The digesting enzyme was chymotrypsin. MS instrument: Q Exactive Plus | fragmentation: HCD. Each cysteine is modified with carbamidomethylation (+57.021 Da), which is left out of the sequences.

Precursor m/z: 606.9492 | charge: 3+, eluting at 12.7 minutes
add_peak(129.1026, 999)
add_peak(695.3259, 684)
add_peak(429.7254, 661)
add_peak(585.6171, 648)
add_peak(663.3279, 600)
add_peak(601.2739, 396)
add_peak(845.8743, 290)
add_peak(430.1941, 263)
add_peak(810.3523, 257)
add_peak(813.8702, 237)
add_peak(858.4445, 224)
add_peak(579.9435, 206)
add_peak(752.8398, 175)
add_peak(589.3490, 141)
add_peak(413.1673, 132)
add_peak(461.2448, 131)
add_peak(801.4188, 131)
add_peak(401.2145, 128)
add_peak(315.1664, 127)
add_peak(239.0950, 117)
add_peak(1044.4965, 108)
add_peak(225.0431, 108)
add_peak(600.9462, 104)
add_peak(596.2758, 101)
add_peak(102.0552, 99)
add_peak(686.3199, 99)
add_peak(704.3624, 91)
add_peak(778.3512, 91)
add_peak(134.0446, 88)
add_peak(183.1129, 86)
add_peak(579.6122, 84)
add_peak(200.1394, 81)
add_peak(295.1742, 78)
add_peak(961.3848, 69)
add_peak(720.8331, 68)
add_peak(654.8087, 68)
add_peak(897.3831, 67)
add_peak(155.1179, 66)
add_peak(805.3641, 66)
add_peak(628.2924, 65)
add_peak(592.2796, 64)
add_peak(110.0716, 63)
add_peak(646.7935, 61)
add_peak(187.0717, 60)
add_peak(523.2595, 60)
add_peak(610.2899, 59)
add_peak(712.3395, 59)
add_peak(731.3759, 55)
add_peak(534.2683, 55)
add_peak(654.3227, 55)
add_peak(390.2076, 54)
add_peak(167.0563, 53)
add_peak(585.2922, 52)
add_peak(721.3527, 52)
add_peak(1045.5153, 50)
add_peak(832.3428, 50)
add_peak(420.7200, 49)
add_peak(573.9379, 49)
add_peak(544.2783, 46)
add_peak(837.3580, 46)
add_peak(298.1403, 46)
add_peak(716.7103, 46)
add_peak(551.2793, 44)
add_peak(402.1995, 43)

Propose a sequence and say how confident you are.
KADDPTM(+15.99)GEGPDKARSQ (99%)

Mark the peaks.
E immonium 102.0552 | b2-NH3 183.1129 | int AD 187.0717 | b2 200.1394 | y5(2+) 295.1742 | b3-NH3 298.1403 | b3 315.1664 | y3 390.2076 | y7(2+) 401.2145 | a4 402.1995 | b4-NH3 413.1673 | y8-H2O(2+) 420.7200 | y8(2+) 429.7254 | b4 430.1941 | y4 461.2448 | precursor-CH4SO(3+) 585.6171 | y5 589.3490 | y11(2+) 596.2758 | precursor-H2O(3+) 600.9462 | precursor-NH3(3+) 601.2739 | b6-H2O 610.2899 | b6 628.2924 | y12(2+) 646.7935 | y13-CH4SO(2+) 663.3279 | y13-H2O(2+) 686.3199 | y13(2+) 695.3259 | y6 704.3624 | y14(2+) 752.8398 | y15-CH4SO(2+) 778.3512 | y7 801.4188 | y15(2+) 810.3523 | y16-CH4SO(2+) 813.8702 | b8 832.3428 | y16-NH3(2+) 837.3580 | y16(2+) 845.8743 | y8 858.4445 | b9 961.3848 | y10 1044.4965

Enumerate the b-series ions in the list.
b2, b3, b4, b6, b8 and b9.

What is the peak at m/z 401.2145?
That peak, m/z 401.2145, is y7(2+): the last 7 residues (PDKARSQ), charge 2+.

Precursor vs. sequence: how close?
Against the calculated m/z of 606.9477, the error is +2.4 ppm.